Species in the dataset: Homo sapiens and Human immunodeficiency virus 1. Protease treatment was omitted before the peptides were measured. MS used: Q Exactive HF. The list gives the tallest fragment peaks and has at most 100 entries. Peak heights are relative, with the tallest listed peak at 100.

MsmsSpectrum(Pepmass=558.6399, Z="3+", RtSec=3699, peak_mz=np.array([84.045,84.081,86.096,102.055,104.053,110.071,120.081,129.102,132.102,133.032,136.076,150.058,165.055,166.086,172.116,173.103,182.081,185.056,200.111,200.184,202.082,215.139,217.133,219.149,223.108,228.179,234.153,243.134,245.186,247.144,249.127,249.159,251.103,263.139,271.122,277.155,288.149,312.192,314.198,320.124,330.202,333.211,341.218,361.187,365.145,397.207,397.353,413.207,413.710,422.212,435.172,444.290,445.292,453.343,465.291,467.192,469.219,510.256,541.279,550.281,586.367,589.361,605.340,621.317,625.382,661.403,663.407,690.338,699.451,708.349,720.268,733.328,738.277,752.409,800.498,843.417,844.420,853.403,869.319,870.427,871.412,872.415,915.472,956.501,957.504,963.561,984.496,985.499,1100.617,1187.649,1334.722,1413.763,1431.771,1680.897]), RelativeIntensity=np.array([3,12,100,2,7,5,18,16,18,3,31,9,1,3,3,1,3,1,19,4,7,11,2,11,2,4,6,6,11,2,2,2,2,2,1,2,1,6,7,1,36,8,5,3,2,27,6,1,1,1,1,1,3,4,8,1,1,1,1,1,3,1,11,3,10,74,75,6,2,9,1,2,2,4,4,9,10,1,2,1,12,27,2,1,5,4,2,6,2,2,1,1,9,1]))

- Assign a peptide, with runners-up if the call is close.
  LEPFSHYTLNVRVV
Conf.: 99%
Next best: none close

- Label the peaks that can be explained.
  Imm-E-H2O: 84.045
Imm-L/I: 86.096
Imm-E: 102.055
Imm-H: 110.071
Imm-F: 120.081
Imm-Y: 136.076
a2: 215.139
b2: 243.134
a3: 312.192
PFSH internal: 469.219
y5: 586.367
y6: 699.451
PFSHYT internal: 733.328
y7: 800.498
y8: 963.561
y9: 1100.617
y10: 1187.649
y11: 1334.722
y12-H2O: 1413.763
y12: 1431.771
Probably mixed in: SNYFPRVSF [z=2] - y1 166.086, b2 202.082, b3 365.145, y5 605.340, y6 752.409, y7 915.472